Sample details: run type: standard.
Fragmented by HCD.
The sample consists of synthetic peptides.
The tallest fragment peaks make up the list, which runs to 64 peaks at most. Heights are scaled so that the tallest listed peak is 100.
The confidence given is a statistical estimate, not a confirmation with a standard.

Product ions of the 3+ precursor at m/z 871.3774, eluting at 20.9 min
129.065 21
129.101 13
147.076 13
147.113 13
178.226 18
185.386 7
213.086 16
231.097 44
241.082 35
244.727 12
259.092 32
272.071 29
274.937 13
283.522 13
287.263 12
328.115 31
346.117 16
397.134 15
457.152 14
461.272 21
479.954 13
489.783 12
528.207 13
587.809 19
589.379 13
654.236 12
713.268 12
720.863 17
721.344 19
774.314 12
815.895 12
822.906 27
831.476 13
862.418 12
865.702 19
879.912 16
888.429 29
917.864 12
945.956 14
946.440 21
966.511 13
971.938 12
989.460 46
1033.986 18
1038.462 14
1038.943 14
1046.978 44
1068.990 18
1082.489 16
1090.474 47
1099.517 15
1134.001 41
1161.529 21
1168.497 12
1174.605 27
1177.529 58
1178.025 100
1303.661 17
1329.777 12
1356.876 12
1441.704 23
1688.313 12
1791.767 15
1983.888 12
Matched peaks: y1 = 147.113 | y4 = 461.272 | y7 = 831.476 | y10 = 1174.605 | y10^2 = 587.809 | y11 = 1303.661 | y12^2 = 720.863 | y14^2 = 822.906 | y15^2 = 888.429 | y16^2 = 945.956 | y17^2 = 989.460 | y18^2 = 1046.978 | y19^2 = 1090.474 | y20^2 = 1134.001 | y21^2 = 1177.529 | b2 = 259.092 | y1-H2O = 129.101 | y15-NH3^2 = 879.912 | y18-NH3^2 = 1038.462 | y21-H2O^2 = 1168.497 | b2-H2O = 241.082 | b3-H2O = 328.115 | a2 = 231.097 | precursor-NH3^3 = 865.702 | y21^2+i = 1178.025
Rank 1: EESSSDSDMGFHESQQNQKSNLK
P(correct): 0.99
Modified residues: none; Monoisotopic mass: 2611.1093 Da; Explained intensity: 56%; Bond coverage: 14 of 22; Measured neutral mass: 2611.110 Da; Order not shown by the fragments: G10-F11, S14-Q16, N17-K19, S20-L22